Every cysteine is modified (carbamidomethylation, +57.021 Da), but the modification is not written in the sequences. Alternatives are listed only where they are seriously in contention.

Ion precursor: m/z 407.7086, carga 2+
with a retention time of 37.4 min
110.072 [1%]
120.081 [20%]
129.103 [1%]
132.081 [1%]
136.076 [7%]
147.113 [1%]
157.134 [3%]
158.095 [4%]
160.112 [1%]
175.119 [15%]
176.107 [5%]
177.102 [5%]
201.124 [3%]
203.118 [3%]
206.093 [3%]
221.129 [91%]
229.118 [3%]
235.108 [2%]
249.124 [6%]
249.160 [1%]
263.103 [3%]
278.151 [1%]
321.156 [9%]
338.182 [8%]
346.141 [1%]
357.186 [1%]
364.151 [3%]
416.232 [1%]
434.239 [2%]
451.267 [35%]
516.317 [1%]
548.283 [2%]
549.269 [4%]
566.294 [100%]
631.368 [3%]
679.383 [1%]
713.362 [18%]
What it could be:
- TFN[Deamidated]LYR 0.99
Elemental formula: C38H55N9O11 | Calculated monoisotopic mass: 813.4021 Da | Stretches of unproven order: none
Ions assigned: 175.119 (y1 +R) | 338.182 (y2 +Y) | 451.267 (y3 +L) | 566.294 (y4 +N[Deamidated]) | 713.362 (y5 +F) | 357.186 (y5^2+) | 249.124 (b2 +TF) | 364.151 (b3 +N[Deamidated]) | 158.095 (y1-17) | 321.156 (y2-17) | 434.239 (y3-17) | 548.283 (y4-18) | 549.269 (y4-17) | 346.141 (b3-18) | 221.129 (a2) | 201.124 (int. N[Deamidated]L-28) | 229.118 (int. N[Deamidated]L) | 235.108 (int. FN[Deamidated]-28) | 263.103 (int. FN[Deamidated]) | 120.081 (imm(F)) | 136.076 (imm(Y))

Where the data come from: The biological source of the sample is Homo sapiens. Precursors were fragmented using HCD.